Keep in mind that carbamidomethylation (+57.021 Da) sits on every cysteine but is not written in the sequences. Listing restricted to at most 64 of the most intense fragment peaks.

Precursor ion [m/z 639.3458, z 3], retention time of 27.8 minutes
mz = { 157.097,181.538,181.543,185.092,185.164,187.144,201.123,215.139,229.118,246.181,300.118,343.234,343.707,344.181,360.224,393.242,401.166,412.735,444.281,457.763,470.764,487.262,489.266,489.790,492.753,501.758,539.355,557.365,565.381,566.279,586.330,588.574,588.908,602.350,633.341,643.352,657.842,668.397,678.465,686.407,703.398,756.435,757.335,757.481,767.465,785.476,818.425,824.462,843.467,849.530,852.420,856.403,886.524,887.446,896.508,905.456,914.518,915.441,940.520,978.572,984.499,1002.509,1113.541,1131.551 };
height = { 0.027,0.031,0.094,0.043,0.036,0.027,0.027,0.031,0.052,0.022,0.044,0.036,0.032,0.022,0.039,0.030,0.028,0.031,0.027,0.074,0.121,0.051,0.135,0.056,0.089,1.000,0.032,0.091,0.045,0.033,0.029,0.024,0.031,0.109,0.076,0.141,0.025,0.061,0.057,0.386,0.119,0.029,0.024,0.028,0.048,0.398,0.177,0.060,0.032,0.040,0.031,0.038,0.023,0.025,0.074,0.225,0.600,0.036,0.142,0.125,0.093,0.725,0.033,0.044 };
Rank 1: KTITLEVEPSDTIENVK - secure, 99%
Chemical formula: C83H142N20O31
Calculated monoisotopic mass: 1915.0150 Da
Precursor mass error: +0.3 ppm
Explained intensity: 80%
Backbone bonds with an ion: 13 of 16
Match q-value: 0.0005
Assigned peaks:
mz,ion
246.181,y2
360.224,y3
489.266,y4
602.350,y5
703.398,y6
818.425,y7
905.456,y8
1002.509,y9
501.758,y9++
1131.551,y10
566.279,y10++
343.234,b3
444.281,b4
557.365,b5
686.407,b6
343.707,b6++
785.476,b7
393.242,b7++
914.518,b8
457.763,b8++
657.842,b12++
887.446,y8-H2O
984.499,y9-H2O
492.753,y9-H2O++
1113.541,y10-H2O
539.355,b5-H2O
668.397,b6-H2O
767.465,b7-H2O
896.508,b8-H2O
757.481,a7
886.524,a8
633.341,precursor-H2O+++
157.097,internal PS-CO
185.092,internal PS
187.144,internal TI-CO
201.123,internal EV-CO
215.139,internal TI
229.118,internal EV
300.118,internal PSD
344.181,internal TLE
401.166,internal PSDT

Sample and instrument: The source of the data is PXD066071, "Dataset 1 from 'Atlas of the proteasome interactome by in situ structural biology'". In terms of species, the sample is from Homo sapiens. Experimental condition: treatment: in situ SDA crosslinking with UV; fraction: SEC fraction 7. The proteins had been digested by trypsin. Instrument of acquisition: Orbitrap Eclipse.